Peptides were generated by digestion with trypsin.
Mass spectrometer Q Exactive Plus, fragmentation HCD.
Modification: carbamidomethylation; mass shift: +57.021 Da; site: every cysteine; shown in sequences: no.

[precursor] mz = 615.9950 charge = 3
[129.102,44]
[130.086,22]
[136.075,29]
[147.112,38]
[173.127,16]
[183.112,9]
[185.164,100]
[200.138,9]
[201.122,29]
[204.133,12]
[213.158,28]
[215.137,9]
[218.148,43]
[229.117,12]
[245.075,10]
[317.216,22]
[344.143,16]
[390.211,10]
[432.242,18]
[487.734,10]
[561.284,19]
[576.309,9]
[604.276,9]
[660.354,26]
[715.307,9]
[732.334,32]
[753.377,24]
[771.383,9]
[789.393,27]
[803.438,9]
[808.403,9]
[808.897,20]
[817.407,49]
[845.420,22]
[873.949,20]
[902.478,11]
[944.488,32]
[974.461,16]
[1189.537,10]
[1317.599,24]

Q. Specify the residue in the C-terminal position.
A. Lysine, i.e. K.

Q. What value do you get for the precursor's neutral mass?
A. 1844.963 Da, where the mass equals 3 times (m/z − 1.00728).

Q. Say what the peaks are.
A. 185.164: a2, 817.407: y14(2+), 129.102: y1-18, 218.148: y2, 147.112: y1, 944.488: b8, 201.122: y2-17, 213.158: b2, 789.393: y7, 660.354: y6, 753.377: y13(2+), 130.086: y1-17, 317.216: y3, 808.897: y14-17(2+), 873.949: y15(2+), 561.284: y5, 432.242: y4, 344.143: internal-VED, 229.117: internal-DI, 902.478: y8, 245.075: internal-ED, 808.403: y14-18(2+), 200.138: y2-18, 771.383: y7-18

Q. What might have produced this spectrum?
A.
1. VLQFRGQDIEVEDVAK, 0.99

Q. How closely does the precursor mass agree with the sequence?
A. Calculated m/z 615.9950 implies an error of 0.0 ppm.